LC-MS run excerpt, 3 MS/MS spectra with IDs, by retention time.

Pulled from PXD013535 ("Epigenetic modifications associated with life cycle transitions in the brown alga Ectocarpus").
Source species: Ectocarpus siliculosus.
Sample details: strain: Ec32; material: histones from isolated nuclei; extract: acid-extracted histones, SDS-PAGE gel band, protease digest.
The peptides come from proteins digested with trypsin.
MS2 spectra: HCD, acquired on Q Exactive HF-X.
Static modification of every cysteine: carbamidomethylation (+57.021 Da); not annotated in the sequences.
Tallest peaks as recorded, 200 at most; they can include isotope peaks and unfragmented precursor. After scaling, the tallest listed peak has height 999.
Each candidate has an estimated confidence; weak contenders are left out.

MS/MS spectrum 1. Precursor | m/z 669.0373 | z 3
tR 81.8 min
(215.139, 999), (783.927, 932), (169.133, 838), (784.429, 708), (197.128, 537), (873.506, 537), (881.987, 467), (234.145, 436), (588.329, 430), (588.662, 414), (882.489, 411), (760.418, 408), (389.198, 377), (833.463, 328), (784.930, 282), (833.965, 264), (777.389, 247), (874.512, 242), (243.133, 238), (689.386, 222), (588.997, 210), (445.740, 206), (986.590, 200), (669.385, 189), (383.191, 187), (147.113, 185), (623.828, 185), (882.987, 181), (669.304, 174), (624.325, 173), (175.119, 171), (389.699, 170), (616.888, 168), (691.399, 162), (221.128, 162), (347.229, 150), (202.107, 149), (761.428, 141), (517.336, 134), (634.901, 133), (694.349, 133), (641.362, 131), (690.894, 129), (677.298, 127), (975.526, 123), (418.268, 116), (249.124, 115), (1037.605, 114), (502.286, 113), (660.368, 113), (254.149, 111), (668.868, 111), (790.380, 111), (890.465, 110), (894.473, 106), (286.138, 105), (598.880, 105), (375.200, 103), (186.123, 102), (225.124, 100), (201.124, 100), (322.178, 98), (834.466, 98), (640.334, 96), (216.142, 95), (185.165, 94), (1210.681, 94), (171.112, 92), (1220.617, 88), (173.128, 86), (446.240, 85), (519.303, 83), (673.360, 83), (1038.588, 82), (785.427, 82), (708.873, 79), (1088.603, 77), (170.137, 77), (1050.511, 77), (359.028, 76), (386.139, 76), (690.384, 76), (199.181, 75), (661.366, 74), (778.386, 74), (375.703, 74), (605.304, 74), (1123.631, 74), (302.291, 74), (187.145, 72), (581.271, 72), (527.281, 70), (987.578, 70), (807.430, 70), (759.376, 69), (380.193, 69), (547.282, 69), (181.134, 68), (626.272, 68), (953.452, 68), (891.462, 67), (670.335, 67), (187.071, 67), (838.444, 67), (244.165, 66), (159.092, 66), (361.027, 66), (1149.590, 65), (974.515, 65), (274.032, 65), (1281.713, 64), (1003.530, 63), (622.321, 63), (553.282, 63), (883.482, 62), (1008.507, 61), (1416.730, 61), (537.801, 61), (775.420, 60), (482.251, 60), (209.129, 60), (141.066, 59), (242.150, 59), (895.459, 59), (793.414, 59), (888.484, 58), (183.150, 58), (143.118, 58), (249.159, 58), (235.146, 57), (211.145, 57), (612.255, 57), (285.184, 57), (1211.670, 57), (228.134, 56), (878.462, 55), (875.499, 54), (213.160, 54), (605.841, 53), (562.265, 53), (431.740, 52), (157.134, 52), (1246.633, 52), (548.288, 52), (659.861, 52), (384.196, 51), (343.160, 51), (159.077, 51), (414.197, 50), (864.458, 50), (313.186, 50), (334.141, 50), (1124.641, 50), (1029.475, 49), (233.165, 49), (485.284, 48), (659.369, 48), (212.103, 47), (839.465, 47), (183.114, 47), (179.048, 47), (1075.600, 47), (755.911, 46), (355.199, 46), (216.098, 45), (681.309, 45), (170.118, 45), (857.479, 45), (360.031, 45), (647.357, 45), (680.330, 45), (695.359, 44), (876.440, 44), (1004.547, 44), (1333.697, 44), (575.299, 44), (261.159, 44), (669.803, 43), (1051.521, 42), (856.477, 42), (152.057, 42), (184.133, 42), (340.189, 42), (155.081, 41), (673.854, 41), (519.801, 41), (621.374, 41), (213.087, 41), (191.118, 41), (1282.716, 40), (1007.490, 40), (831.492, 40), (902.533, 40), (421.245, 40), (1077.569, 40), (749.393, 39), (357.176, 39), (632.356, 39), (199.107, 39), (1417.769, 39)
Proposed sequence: ELPVGEVASHILAGDVAISK [99%]
Protein match: histidine--tRNA ligase (HISRS, D7G621)
Neutral mass: 2004.090 Da
Peak annotations: a2 = 215.139, y16 2+ = 783.927, PV-CO internal = 169.133, y16 2+ iso1 = 784.429, PV internal = 197.128, y9 = 873.506, y18 2+ = 881.987, y2 = 234.145, y18 3+ = 588.329, y18 3+ iso1 = 588.662, y18 2+ iso1 = 882.489, y8 = 760.418, y17 2+ = 833.463, y16 2+ iso2 = 784.930, y17 2+ iso1 = 833.965, y9 iso1 = 874.512, b2 = 243.133, y7 = 689.386, y18 3+ iso2 = 588.997, y10 = 986.590, PVGE internal = 383.191, y1 = 147.113, y18 2+ iso2 = 882.987, y14 2+ iso1 = 691.399, y3 = 347.229, y8 iso1 = 761.428, y5 = 517.336, y13 2+ = 641.362, y14 2+ = 690.894, y4 = 418.268, PVG internal = 254.149, VGE internal = 286.138, b2-H2O = 225.124, y4-NH3 2+ = 201.124, b3-H2O = 322.178, y17 2+ iso2 = 834.466, a2 iso1 = 216.142, y12 = 1210.681, VA internal = 171.112, y16 2+ iso3 = 785.427, PV-CO internal iso1 = 170.137, y7 iso1 = 690.384, GE internal = 187.071, y13 = 1281.713, y18 2+ iso3 = 883.482, y16-NH3 2+ = 775.420, AS-H2O internal = 141.066, LAG internal = 242.150, LP-CO internal = 183.150, VA-CO internal = 143.118, y2 iso1 = 235.146, LP internal = 211.145, y12 2+ = 605.841, PVGE internal iso1 = 384.196, AGDV internal = 343.160, AS internal = 159.077, y10-NH3 2+ = 485.284, y9-NH3 iso1 = 857.479, y9-NH3 = 856.477, b3 = 340.189, y13 iso1 = 1282.716, b4-H2O = 421.245, GEVA internal = 357.176, y6 = 632.356

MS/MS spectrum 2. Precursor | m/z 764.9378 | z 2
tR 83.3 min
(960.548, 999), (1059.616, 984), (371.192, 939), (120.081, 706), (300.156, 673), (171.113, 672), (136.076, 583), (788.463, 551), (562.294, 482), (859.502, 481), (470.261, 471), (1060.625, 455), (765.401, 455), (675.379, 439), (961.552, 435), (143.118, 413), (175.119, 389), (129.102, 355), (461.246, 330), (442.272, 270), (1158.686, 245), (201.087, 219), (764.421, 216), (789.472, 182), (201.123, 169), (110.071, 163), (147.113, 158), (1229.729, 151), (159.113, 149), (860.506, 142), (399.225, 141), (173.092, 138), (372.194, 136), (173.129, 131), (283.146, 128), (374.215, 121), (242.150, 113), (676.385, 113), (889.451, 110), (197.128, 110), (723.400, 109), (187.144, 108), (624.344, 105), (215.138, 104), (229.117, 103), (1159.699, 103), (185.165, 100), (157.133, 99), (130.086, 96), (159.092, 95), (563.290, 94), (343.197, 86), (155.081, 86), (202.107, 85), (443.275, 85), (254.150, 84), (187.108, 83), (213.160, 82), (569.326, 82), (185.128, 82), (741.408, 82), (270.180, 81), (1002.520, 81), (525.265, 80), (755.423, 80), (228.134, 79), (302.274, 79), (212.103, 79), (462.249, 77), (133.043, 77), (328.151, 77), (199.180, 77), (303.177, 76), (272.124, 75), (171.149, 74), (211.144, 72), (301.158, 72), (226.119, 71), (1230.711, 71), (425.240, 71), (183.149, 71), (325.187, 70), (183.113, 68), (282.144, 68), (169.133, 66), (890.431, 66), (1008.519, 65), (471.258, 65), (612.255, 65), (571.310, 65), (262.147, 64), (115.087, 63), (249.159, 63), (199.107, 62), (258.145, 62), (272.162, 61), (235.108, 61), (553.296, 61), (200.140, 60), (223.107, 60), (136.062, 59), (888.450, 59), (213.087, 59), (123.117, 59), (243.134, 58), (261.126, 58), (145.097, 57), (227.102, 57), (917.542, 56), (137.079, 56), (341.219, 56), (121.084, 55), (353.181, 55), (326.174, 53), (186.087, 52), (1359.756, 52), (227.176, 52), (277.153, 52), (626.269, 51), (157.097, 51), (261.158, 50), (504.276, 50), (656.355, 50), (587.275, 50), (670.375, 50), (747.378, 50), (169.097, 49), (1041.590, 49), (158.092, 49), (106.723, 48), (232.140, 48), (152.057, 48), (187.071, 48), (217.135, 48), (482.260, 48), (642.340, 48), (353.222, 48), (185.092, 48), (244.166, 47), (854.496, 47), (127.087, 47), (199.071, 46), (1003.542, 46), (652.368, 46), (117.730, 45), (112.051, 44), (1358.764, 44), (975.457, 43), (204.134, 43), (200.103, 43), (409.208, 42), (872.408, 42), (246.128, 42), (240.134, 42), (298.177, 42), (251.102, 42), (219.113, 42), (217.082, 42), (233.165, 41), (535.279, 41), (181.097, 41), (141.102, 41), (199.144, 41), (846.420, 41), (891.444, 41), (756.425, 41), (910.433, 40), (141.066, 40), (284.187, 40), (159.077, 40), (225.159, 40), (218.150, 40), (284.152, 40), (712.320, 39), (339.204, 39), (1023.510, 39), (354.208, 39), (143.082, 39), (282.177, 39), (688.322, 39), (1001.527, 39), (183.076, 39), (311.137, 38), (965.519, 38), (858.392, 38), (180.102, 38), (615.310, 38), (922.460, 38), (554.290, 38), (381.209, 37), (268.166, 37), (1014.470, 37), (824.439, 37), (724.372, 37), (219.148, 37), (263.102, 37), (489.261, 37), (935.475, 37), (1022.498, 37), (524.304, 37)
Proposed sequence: AVEAVVTALLTSAQR [99%]
Protein match: Uncharacterized protein (Esi_0173_0067, D7FN35)
Neutral mass: 1527.861 Da
Peak annotations: y9 = 960.548, y10 = 1059.616, b4 = 371.192, b3 = 300.156, b2 = 171.113, y7 = 788.463, y5 = 562.294, y8 = 859.502, b5 = 470.261, y10 iso1 = 1060.625, y6 = 675.379, y9 iso1 = 961.552, a2 = 143.118, y1 = 175.119, y4 = 461.246, y11 = 1158.686, EA internal = 201.087, y7 iso1 = 789.472, VT internal = 201.123, y12 = 1229.729, y8 iso1 = 860.506, VEAV internal = 399.225, TA internal = 173.092, b4 iso1 = 372.194, VT-CO internal = 173.129, y3 = 374.215, y6 iso1 = 676.385, LT-H2O internal = 197.128, b8-H2O = 723.400, LT-CO internal = 187.144, LT internal = 215.138, VE internal = 229.117, y11 iso1 = 1159.699, AL-CO internal = 157.133, a4 = 343.197, TA-H2O internal = 155.081, b6 = 569.326, AL internal = 185.128, b8 = 741.408, AVV internal = 270.180, y4 iso1 = 462.249, LL-CO internal = 199.180, y2 = 303.177, VV-CO internal = 171.149, b3 iso1 = 301.158, VT-H2O internal = 183.113, b3-H2O = 282.144, a3 = 272.162, TA-CO internal = 145.097, b4-H2O = 353.181, y13 iso1 = 1359.756, LL internal = 227.176, b7 = 670.375, y1-NH3 = 158.092, b9 = 854.496, b7-H2O = 652.368, y13 = 1358.764, AQ internal = 200.103, VV internal = 199.144, SA-H2O internal = 141.066, SA internal = 159.077, EA-H2O internal = 183.076

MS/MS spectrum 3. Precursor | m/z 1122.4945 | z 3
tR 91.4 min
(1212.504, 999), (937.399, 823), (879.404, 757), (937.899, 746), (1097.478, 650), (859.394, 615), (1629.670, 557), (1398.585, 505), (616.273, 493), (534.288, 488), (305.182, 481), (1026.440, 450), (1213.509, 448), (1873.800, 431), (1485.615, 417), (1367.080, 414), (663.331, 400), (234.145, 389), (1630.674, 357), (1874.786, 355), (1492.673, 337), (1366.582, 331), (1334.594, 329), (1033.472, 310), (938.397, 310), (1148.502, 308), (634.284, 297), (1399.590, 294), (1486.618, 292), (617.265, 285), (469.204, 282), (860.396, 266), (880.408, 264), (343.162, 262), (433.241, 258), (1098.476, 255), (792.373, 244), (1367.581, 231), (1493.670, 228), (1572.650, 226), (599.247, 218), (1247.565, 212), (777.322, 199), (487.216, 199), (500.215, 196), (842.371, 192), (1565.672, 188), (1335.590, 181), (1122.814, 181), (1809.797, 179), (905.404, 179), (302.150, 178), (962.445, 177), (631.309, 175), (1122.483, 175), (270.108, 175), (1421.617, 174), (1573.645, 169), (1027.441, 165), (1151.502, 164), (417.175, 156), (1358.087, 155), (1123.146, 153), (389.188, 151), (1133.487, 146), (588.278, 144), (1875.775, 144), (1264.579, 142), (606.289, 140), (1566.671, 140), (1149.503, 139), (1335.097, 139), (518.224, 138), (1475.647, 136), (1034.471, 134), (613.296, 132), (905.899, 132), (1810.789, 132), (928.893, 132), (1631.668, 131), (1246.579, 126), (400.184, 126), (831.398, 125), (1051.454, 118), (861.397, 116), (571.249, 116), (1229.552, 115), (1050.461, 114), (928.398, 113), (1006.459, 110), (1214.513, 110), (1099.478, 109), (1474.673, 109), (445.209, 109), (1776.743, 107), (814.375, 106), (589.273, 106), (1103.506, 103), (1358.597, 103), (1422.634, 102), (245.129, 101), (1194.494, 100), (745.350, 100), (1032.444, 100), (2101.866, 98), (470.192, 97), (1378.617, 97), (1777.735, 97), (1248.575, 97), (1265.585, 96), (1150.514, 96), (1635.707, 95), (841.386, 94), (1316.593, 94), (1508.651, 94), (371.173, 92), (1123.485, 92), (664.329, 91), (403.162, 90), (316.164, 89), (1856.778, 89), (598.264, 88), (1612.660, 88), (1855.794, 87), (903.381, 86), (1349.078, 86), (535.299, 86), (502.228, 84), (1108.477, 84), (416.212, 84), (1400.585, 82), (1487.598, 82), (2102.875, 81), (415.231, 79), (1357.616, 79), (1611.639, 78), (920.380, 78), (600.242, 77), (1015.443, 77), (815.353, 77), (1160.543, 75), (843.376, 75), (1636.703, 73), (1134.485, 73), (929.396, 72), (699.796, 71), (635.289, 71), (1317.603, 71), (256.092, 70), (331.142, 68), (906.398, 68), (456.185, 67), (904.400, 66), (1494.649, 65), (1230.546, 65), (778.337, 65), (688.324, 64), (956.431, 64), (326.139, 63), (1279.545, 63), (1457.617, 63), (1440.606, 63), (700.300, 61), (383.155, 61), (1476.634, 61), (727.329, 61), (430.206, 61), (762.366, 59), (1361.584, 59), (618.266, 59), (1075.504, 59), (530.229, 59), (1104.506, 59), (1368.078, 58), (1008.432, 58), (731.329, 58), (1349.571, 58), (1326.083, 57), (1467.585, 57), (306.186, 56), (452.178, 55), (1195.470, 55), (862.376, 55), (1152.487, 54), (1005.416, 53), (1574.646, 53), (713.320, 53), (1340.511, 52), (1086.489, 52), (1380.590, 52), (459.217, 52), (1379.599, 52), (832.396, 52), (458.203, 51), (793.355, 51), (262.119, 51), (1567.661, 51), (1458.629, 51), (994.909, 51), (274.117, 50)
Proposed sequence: NVEGSFPGDFTLGGNPFGSSWDAM[Oxidation]SEETQASK [99%]
Neutral mass: 3364.462 Da
Peak annotations: y11 = 1212.504, y17 2+ = 937.399, y8 = 879.404, y17 2+ iso1 = 937.899, y10 = 1097.478, y15 = 1629.670, y12 = 1398.585, b6-H2O = 616.273, y5 = 534.288, y3 = 305.182, y9 = 1026.440, y11 iso1 = 1213.509, y17 = 1873.800, y13 = 1485.615, y26 2+ iso1 = 1367.080, y6 = 663.331, y2 = 234.145, y15 iso1 = 1630.674, b15 = 1492.673, y26 2+ = 1366.582, y12-CH4SO = 1334.594, y17 2+ iso2 = 938.397, y11-CH4SO = 1148.502, b6 = 634.284, y12 iso1 = 1399.590, y13 iso1 = 1486.618, b5-H2O = 469.204, y8 iso1 = 880.408, b3 = 343.162, y4 = 433.241, y10 iso1 = 1098.476, y7 = 792.373, y26 2+ iso2 = 1367.581, b15 iso1 = 1493.670, y14 = 1572.650, b12-NH3 = 1247.565, b5 = 487.216, y15-CH4SO = 1565.672, y12-CH4SO iso1 = 1335.590, precursor 3+ iso1 = 1122.814, y17-CH4SO = 1809.797, y17-CH4SO 2+ = 905.404, FPG internal = 302.150, y9-CH4SO = 962.445, PGDFTL internal = 631.309, precursor 3+ = 1122.483, PGD internal = 270.108, y13-CH4SO = 1421.617, y14 iso1 = 1573.645, y9 iso1 = 1027.441, b11 = 1151.502, FPGD internal = 417.175, y26-NH3 2+ = 1358.087, precursor 3+ iso2 = 1123.146, b11-H2O = 1133.487, b12 = 1264.579, a6 = 606.289, y15-CH4SO iso1 = 1566.671, y11-CH4SO iso1 = 1149.503, PGDFT internal = 518.224, b15-NH3 = 1475.647, y17-CH4SO 2+ iso1 = 905.899, y17-CH4SO iso1 = 1810.789, y17-H2O 2+ iso1 = 928.893, y15 iso2 = 1631.668, b12-H2O = 1246.579, b4 = 400.184, y30 3+ = 1051.454, b10 = 1050.461, y17-H2O 2+ = 928.398, y11 iso2 = 1214.513, y10 iso2 = 1099.478, b15-H2O = 1474.673, y16 = 1776.743, y26-NH3 2+ iso1 = 1358.597, FP internal = 245.129, y11-H2O = 1194.494, b10-H2O = 1032.444, y20 = 2101.866, b5-NH3 = 470.192, b14 = 1378.617, y16 iso1 = 1777.735, b12-NH3 iso1 = 1248.575, b12 iso1 = 1265.585, y11-CH4SO iso2 = 1150.514, y14-CH4SO = 1508.651, precursor 3+ iso3 = 1123.485, y6 iso1 = 664.329, y17-H2O = 1855.794, b9 = 903.381, y4-NH3 = 416.212, y12 iso2 = 1400.585, y20 iso1 = 2102.875, y4-H2O = 415.231, b11-H2O iso1 = 1134.485, y17-H2O 2+ iso2 = 929.396, y12 2+ = 699.796, b6 iso1 = 635.289, y17-CH4SO 2+ iso2 = 906.398, y12 2+ iso1 = 700.300, b4-NH3 = 383.155, y26 2+ iso3 = 1368.078, y9-H2O = 1008.432, b7 = 731.329, y3 iso1 = 306.186, y11-NH3 = 1195.470, y8-NH3 = 862.376, y14 iso2 = 1574.646, b7-H2O = 713.320, a5 = 459.217, y15-CH4SO iso2 = 1567.661, SW internal = 274.117